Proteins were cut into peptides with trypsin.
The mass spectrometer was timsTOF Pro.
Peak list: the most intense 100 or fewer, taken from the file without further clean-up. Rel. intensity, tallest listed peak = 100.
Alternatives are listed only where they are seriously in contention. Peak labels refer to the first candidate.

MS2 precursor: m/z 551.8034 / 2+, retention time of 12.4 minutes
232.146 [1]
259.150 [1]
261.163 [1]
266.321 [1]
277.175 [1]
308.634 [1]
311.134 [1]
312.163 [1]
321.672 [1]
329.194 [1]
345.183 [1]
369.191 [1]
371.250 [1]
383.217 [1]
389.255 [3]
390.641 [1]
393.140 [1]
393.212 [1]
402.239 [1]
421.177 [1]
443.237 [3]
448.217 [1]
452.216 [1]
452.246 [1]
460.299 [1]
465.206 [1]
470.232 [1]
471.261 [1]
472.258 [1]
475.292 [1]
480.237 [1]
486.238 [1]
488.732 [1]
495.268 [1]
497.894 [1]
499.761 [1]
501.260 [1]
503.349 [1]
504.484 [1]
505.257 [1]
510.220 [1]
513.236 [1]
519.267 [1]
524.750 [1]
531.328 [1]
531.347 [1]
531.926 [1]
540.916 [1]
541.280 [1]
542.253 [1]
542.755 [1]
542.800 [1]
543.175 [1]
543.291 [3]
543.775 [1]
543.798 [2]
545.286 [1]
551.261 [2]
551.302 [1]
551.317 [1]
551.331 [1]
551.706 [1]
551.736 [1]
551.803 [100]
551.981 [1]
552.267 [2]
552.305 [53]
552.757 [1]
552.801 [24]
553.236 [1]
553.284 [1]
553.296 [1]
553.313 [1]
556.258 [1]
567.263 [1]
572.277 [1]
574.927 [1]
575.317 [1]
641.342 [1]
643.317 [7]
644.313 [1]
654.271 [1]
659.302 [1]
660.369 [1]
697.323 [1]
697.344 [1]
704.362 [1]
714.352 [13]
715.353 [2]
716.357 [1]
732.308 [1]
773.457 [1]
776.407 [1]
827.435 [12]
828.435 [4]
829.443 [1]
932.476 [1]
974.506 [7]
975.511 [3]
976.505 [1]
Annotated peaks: {"389.26": "y3 +LTR", "460.30": "y4 +A", "531.33": "y5 +A", "660.37": "y6 +E", "773.46": "y7 +L", "443.24": "b4", "572.28": "b5 +E", "643.32": "b6 +A", "714.35": "b7 +A", "827.44": "b8 +L", "371.25": "y3-H2O", "697.32": "b7-NH3", "542.80": "p-H2O 2+", "543.29": "p-NH3 2+", "551.80": "p 2+", "543.80": "p-NH3 2+ isotope", "552.31": "p 2+ isotope", "552.80": "p 2+ 2nd isotope", "715.35": "b7 isotope", "716.36": "b7 2nd isotope", "828.44": "b8 isotope", "829.44": "b8 2nd isotope"}
Shortlist:
#1 [Gln->pyro-Glu]-QFALEAALTR (prob. 45%)
Measured neutral mass: 1101.592 Da